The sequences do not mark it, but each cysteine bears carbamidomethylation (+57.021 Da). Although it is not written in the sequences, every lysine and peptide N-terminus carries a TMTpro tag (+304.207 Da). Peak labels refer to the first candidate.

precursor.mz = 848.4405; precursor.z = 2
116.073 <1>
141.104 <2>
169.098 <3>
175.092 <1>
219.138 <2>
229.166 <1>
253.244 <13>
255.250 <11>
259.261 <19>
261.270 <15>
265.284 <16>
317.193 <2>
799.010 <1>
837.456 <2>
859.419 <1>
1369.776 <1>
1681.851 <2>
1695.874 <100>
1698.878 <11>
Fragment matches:
837.456: y9
859.419: b4
1695.874: precursor
Ranking:
1) HCWAPAPAPASAR: tentative
Measured neutral mass: 1694.866 Da

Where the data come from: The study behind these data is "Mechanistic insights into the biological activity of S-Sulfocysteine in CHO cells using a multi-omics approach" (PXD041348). Source species: Cricetulus griseus. The sample: run type: fraction series; strain: CHO-K1 GS; material: cells; extract: tryptic peptides, high pH reversed-phase fraction; fraction: fraction 3. Enzymatic digestion was performed using trypsin. For these measurements the instrument was timsTOF Pro.